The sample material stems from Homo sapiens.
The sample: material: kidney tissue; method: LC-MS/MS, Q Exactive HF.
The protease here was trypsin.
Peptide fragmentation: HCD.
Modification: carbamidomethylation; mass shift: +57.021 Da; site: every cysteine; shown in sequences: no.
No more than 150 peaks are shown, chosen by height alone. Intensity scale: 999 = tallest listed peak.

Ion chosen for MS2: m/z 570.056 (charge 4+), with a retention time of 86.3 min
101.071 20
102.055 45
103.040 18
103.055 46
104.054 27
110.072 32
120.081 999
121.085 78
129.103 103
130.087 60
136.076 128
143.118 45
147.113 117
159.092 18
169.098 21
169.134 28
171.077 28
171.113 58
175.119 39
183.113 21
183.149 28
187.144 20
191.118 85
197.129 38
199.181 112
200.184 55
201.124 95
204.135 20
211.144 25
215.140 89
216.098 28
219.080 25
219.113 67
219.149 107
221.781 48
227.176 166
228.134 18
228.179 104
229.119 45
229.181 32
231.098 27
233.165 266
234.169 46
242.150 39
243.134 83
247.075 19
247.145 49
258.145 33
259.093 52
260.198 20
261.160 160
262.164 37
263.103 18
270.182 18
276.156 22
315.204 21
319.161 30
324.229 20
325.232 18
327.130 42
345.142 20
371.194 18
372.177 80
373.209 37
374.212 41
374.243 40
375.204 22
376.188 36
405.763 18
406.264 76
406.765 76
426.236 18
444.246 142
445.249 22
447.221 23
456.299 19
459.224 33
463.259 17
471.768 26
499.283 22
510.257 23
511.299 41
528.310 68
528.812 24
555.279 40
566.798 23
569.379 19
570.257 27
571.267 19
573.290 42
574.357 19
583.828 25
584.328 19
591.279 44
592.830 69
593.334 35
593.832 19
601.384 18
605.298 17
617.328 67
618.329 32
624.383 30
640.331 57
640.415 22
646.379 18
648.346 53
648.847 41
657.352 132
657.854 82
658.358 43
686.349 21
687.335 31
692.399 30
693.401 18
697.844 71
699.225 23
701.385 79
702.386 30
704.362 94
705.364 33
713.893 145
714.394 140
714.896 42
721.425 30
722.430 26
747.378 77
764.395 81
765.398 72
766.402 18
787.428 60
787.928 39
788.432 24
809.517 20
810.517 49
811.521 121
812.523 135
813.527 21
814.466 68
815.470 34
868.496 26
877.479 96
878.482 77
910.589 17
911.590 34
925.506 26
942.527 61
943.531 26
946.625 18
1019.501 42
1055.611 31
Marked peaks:
y1 +K 147.113
y2 +E 276.156
y4 +PA 444.246
y5 +E 573.290
y6 +K 701.385
y7 +I 814.466
y8 +Q 942.527
y8 2+ 471.768
y9 +I 1055.611
y9 2+ 528.310
y10 2+ +E 592.830
y11 2+ +E 657.352
y12 2+ +L 713.893
y13 2+ +F 787.428
b2 +FV 247.145
b3 +E 376.188
b5 +TN 591.279
b6 +L 704.362
y1-H2O 129.103
y1-NH3 130.087
y2-H2O 258.145
y4-H2O 426.236
y5-H2O 555.279
y8-NH3 925.506
y8-NH3 2+ 463.259
y10-H2O 2+ 583.828
y11-H2O 2+ 648.346
b4-H2O 459.224
b6-H2O 686.349
b6-NH3 687.335
a2 219.149
PA internal 169.098
VE-CO internal 201.124
LE-CO internal 215.140
TN internal 216.098
NL internal 228.134
VE internal 229.119
ET internal 231.098
LF-CO internal 233.165
IQ internal 242.150
LE internal 243.134
EE internal 259.093
LF internal 261.160
ETN-H2O internal 327.130
ETN internal 345.142
EIQ internal 371.194
LEE internal 372.177
LFL internal 374.243
NLF internal 375.204
immonium Q 101.071
immonium E 102.055
immonium F 120.081
immonium F isotope 121.085
LF-CO internal isotope 234.169
LF internal isotope 262.164
y4 isotope 445.249
y9 2+ isotope 528.812
y10-H2O 2+ isotope 584.328
y10 2+ isotope 593.334
y10 2+ 2nd isotope 593.832
y11-H2O 2+ isotope 648.847
y11 2+ isotope 657.854
y11 2+ 2nd isotope 658.358
y6 isotope 702.386
b6 isotope 705.364
y12 2+ isotope 714.394
y12 2+ 2nd isotope 714.896
y13 2+ isotope 787.928
y13 2+ 2nd isotope 788.432
y7 isotope 815.470
y8 isotope 943.531
Likeliest peptide: FVETNLFLEEIQIKEPAEK (very high)
Modified residues: none
Molecular formula: C105H165N23O33
Monoisotopic mass: 2276.1940 Da
Bond coverage: 15 of 18
Source protein: N-terminal kinase-like protein (SCYL1, Q96KG9)
Location: 272-290
Organism: Homo sapiens
Residues whose order the peaks leave open: F1-V2, T4-N5, P16-A17